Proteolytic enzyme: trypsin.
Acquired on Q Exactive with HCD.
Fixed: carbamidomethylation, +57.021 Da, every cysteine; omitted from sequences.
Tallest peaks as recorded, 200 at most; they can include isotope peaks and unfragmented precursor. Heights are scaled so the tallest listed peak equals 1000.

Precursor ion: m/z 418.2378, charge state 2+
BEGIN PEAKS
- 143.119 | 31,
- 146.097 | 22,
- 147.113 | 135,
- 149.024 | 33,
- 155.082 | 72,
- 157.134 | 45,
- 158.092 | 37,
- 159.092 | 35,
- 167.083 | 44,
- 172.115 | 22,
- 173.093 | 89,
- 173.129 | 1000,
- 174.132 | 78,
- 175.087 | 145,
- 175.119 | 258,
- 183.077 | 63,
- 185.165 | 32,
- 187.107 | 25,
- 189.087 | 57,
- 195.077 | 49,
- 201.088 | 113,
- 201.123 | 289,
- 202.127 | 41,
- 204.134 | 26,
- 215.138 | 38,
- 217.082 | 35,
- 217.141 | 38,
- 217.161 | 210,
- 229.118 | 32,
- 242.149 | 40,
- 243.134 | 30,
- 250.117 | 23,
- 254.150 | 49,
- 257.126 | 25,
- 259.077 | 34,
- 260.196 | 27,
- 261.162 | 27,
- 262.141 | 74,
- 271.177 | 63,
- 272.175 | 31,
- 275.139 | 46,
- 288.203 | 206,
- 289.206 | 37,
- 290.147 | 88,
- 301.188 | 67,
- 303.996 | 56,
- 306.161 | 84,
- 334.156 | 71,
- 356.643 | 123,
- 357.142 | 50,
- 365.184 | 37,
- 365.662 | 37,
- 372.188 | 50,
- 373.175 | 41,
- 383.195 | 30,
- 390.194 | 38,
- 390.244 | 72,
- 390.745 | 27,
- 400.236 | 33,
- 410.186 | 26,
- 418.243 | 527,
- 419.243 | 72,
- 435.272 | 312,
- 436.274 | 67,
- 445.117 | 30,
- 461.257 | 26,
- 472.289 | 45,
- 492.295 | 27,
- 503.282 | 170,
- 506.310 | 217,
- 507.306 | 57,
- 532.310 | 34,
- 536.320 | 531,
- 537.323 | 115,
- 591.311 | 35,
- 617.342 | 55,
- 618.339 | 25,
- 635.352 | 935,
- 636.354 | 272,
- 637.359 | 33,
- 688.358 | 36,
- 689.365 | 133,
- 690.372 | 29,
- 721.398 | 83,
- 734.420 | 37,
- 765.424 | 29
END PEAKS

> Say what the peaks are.
175.12: y1+, 288.20: y2+, 435.27: y3+, 506.31: y4+, 635.35: y5+, 734.42: y6+, 201.12: b2+, 158.09: y1-NH3+, 271.18: y2-NH3+, 617.34: y5-H2O+, 383.20: b4-H2O+, 173.13: a2+, 173.09: int EA-CO, 183.08: int EA-H2O, 201.09: int EA, 229.12: int VE, 261.16: int FL, 174.13: a2+ 13C, 202.13: b2+ 13C, 289.21: y2+ 13C, 436.27: y3+ 13C, 636.35: y5+ 13C, 637.36: y5+ 13C2

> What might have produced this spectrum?
TVEAFLR
Certainty: 0.99